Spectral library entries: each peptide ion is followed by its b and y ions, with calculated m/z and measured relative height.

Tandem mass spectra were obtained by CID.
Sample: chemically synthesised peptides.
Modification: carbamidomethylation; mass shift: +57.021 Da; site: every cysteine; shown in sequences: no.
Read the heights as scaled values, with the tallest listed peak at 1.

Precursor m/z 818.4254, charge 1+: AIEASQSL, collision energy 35
314.1711/0.080 [b3+] 347.1925/0.050 [y3+] 385.2082/0.100 [b4+] 434.2245/0.100 [y4+]
472.2402/0.270 [b5+] 505.2617/0.110 [y5+] 600.2988/0.630 [b6+] 634.3043/0.270 [y6+]
687.3308/1.000 [b7+] 747.3883/0.020 [y7+]

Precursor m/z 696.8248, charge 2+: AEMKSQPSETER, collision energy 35
201.0870/0.010 [b2+] 304.1616/0.020 [y2+] 332.1275/0.040 [b3+] 405.2092/0.070 [y3+]
460.2224/0.060 [b4+] 531.2647/0.230 [y9++] 534.2518/0.010 [y4+] 547.2545/0.100 [b5+]
596.7850/0.970 [y10++] 621.2839/0.020 [y5+] 661.3063/0.040 [y11++] 675.3130/0.330 [b6+]
718.3366/0.920 [y6+] 846.3952/0.230 [y7+] 933.4272/1.000 [y8+] 988.4404/0.040 [b9+]
1061.5222/0.080 [y9+] 1192.5626/0.030 [y10+] 1218.5306/0.070 [b11+]

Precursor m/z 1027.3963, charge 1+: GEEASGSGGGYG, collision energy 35
387.1510/0.029 [b4+] 410.1670/0.015 [y5+] 497.1991/0.088 [y6+] 554.2205/0.147 [y7+]
618.2366/0.088 [b7+] 641.2526/0.294 [y8+] 675.2580/0.074 [b8+] 712.2897/0.206 [y9+]
732.2795/0.088 [b9+] 789.3010/0.221 [b10+] 841.3323/0.235 [y10+] 952.3643/1.000 [b11+]
970.3748/0.029 [y11+]

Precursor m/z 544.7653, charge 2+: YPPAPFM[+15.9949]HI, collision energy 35
261.1234/0.150 [b2+] 269.1608/0.020 [y2+] 282.1360/0.030 [y4++] 330.6623/0.140 [y5++]
358.1761/0.020 [b3+] 366.1809/0.020 [y6++] 414.7073/0.290 [y7++] 416.1962/0.040 [y3+]
429.2133/0.100 [b4+] 463.2336/0.270 [y8++] 479.2180/0.370 [b8++] 526.2660/1.000 [b5+]
660.3174/0.100 [y5+] 731.3545/0.040 [y6+] 828.4073/0.480 [y7+] 957.4287/0.060 [b8+]

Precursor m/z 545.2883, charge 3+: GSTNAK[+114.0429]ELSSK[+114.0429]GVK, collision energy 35
246.1084/0.060 [b3+] 303.2027/0.280 [y3+] 316.6899/0.030 [y5++] 337.1668/0.020 [b6++]
360.1514/0.200 [b4+] 401.6881/0.030 [b7++] 416.7480/0.410 [y7++] 431.1885/0.180 [b5+]
458.2302/0.100 [b8++] 481.2693/0.150 [y8++] 501.7462/0.190 [b9++] 545.3406/0.010 [y4+]
602.3382/0.500 [y9++] 632.3726/0.490 [y5+] 637.8568/0.350 [y10++] 666.3311/0.260 [b11++]
673.3264/0.110 [b6+] 694.8782/0.630 [y11++] 719.4046/0.950 [y6+] 744.3761/0.360 [b13++]
745.4021/1.000 [y12++] 802.3690/0.140 [b7+] 832.4887/0.150 [y7+] 915.4531/0.080 [b8+]
961.5313/0.060 [y8+] 1002.4850/0.020 [b9+]

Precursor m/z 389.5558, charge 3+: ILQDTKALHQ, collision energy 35
147.0764/0.030 [y1+] 199.1133/0.150 [y3++] 227.1754/0.110 [b2+] 349.2032/0.530 [y6++]
355.2340/0.010 [b3+] 397.2194/0.010 [y3+] 406.7167/0.030 [y7++] 468.2565/0.030 [y4+]
470.7460/1.000 [y8++] 510.7955/0.030 [b9++] 527.2880/0.550 [y9++]

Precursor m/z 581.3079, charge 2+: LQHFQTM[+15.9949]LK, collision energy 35
242.1499/0.070 [b2+] 379.2088/0.090 [b3+] 407.2323/0.020 [y3+] 451.7131/0.020 [b7++]
460.7366/1.000 [y7++] 508.2799/0.060 [y4+] 524.7659/0.020 [y8++] 526.2772/0.040 [b4+]
636.3385/0.090 [y5+] 654.3358/0.030 [b5+] 755.3835/0.010 [b6+] 783.4069/0.210 [y6+]
902.4189/0.020 [b7+] 920.4658/0.340 [y7+] 1015.5030/0.040 [b8+]

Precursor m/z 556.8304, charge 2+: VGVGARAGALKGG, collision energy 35
256.1656/0.020 [b3+] 261.1557/0.090 [y3+] 313.1870/0.020 [b4+] 370.2141/0.010 [b9++]
374.2398/0.030 [y4+] 384.2242/0.010 [b5+] 426.7561/0.020 [b10++] 429.2512/0.080 [y10++]
445.2769/0.010 [y5+] 478.7854/0.090 [y11++] 490.8036/0.170 [b11++] 502.2984/0.020 [y6+]
507.2962/0.200 [y12++] 519.3143/0.450 [b12++] 540.3253/0.070 [b6+] 573.3355/0.020 [y7+]
611.3624/0.030 [b7+] 668.3839/0.080 [b8+] 729.4366/0.030 [y8+] 739.4210/0.210 [b9+]
800.4737/0.020 [y9+] 852.5050/1.000 [b10+] 857.4952/0.110 [y10+] 956.5636/0.010 [y11+]
980.6000/0.010 [b11+] 1013.5851/0.010 [y12+]

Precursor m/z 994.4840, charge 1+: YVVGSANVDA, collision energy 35
489.2303/0.020 [y5+] 506.2609/0.010 [b5+] 576.2624/0.030 [y6+] 577.2980/0.090 [b6+]
633.2839/0.140 [y7+] 691.3409/0.150 [b7+] 732.3522/0.290 [y8+] 790.4094/1.000 [b8+]
905.4363/0.530 [b9+]

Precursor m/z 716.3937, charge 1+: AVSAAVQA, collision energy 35
218.1135/0.020 [y2+] 317.1819/0.050 [y3+] 329.1819/0.050 [b4+] 388.2191/0.030 [y4+]
400.2191/0.340 [b5+] 459.2562/0.030 [y5+] 499.2875/1.000 [b6+] 546.2882/0.110 [y6+]
627.3461/0.570 [b7+]